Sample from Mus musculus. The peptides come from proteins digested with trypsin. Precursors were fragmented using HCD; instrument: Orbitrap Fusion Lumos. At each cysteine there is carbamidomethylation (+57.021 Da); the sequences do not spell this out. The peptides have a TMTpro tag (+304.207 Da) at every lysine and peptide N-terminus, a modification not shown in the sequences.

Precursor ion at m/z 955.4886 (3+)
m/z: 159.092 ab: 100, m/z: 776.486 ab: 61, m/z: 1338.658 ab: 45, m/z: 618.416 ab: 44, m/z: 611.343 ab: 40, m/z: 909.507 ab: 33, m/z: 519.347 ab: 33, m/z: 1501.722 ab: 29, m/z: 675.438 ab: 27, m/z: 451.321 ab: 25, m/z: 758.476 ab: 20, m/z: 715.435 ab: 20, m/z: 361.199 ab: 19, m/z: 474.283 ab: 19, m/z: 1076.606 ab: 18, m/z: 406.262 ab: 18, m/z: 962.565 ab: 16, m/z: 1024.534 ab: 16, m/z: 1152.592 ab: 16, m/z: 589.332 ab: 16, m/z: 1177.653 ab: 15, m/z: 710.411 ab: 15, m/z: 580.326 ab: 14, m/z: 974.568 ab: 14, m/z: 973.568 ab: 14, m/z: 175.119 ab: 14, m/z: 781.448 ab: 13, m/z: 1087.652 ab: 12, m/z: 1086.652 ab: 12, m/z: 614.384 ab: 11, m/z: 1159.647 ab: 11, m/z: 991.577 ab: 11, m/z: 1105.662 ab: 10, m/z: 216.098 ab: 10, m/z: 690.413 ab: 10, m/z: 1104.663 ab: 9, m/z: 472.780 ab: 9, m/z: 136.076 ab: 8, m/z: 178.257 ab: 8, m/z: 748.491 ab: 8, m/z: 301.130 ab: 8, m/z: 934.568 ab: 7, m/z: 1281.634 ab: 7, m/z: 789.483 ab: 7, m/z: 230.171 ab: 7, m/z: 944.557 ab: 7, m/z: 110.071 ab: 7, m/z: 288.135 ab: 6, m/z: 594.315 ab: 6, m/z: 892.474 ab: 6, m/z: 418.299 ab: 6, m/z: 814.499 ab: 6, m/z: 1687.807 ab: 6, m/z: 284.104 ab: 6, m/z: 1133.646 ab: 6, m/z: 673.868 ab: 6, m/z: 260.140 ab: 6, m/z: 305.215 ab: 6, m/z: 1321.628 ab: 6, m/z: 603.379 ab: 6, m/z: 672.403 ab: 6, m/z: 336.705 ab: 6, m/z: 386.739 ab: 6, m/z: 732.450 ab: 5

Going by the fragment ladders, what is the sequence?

The precursor ion at m/z 955.4886 carries charge 3+, so its neutral mass is 2863.444 Da.

We read the y series from the C-terminus, starting from water plus a proton (19.018):
y1 175.119: +156.101 = R
y2 361.199: +186.080 = W
y3 474.283: +113.084 = L/I
y4 611.343: +137.060 = H
y5 710.411: +99.068 = V
y6 781.448: +71.037 = A
y7 909.507: +128.059 = Q
y8 1024.534: +115.027 = D
y9 1152.592: +128.058 = Q
y10 1281.634: +129.042 = E
y11 1338.658: +57.024 = G
y12 1501.722: +163.064 = Y
y13 1687.807: +186.085 = W
Last y ion to MH+: 1176.64 = a gap, not read here

Reading from the N-terminal end, the b series starts at a proton (1.007):
b1 406.262: +405.255 = T with the terminal +304.21
b2 519.347: +113.085 = L/I
b3 618.416: +99.069 = V
b4 675.438: +57.022 = G
b5 776.486: +101.048 = T
b6 962.565: +186.079 = W
b7 1076.606: +114.041 = N
b8 1177.653: +101.047 = T

TLVGTWNTWYGEQDQAVHLWR is the matched peptide, and its calculated mass is 2863.437 Da. The steps do not tell L from I, so the letters chosen there are not shown by the ladders.

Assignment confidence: 99%
Ion assignments:
| m/z | ion |
|---|---|
| 175.12 | y1 +R |
| 361.20 | y2 +W |
| 474.28 | y3 +L |
| 611.34 | y4 +H |
| 710.41 | y5 +V |
| 781.45 | y6 +A |
| 909.51 | y7 +Q |
| 1024.53 | y8 +D |
| 1152.59 | y9 +Q |
| 1281.63 | y10 +E |
| 1338.66 | y11 +G |
| 1501.72 | y12 +Y |
| 1687.81 | y13 +W |
| 406.26 | b1 +T |
| 519.35 | b2 +L |
| 618.42 | b3 +V |
| 675.44 | b4 +G |
| 776.49 | b5 +T |
| 962.57 | b6 +W |
| 1076.61 | b7 +N |
| 1177.65 | b8 +T |
| 594.32 | y4-17 |
| 892.47 | y7-17 |
| 1321.63 | y11-17 |
| 758.48 | b5-18 |
| 944.56 | b6-18 |
| 1159.65 | b8-18 |
| 748.49 | a5 |
| 934.57 | a6 |
| 216.10 | internal NT |
| 260.14 | internal TW-28 |
| 288.14 | internal TW |
| 301.13 | internal WN |
| 110.07 | imm H |
| 136.08 | imm Y |
| 159.09 | imm W |
| 305.22 | whole tag |